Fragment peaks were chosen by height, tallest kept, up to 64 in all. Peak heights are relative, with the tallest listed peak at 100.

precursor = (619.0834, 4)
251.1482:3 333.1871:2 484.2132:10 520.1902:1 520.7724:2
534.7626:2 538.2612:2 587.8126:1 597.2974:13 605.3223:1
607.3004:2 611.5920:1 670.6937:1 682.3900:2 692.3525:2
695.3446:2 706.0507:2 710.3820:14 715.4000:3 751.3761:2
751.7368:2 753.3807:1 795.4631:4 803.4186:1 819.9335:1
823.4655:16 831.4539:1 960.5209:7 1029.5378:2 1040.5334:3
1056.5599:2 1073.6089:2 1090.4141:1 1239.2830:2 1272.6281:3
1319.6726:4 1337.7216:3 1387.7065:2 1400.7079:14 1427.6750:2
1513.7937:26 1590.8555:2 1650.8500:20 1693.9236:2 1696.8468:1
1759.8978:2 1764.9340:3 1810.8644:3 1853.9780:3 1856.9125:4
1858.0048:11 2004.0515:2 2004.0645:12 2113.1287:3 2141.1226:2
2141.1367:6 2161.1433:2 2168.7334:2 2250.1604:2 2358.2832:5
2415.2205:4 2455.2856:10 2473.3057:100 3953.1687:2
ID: DRPDLILHIYTSRLYFHWK
Assignment confidence: 99%
Calculated monoisotopic mass: 2472.3066 Da
Precursor error: -0.9 ppm
Share of listed intensity explained: 69%
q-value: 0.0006
Order not shown by the fragments: R2-D4, Y10-T11, S12-L14, Y15-F16, W18-K19
Fragment matches: 2473.31 prec, 1513.79 y11, 1650.85 y12, 823.47 b7, 710.38 b6, 1400.71 y10, 597.30 b5, 2004.06 b16, 484.21 b4, 960.52 b8, 2358.28 y18, 1337.72 b11, 251.15 int. LH, 2113.13 a17, 1693.92 b14, 1073.61 b9, 2141.12 b17, 682.39 a6

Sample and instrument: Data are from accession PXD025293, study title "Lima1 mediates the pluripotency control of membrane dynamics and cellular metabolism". Organism: Mus musculus. The sample: treatment: proximity-dependent biotinylation of Lima1 interactors; extract: anti-biotin antibody enrichment of biotinylated peptides. The protease used was trypsin. Spectra were acquired on timsTOF Pro. These are deconvoluted peaks, so an ion of higher charge, the precursor included, can appear at its 1+ m/z.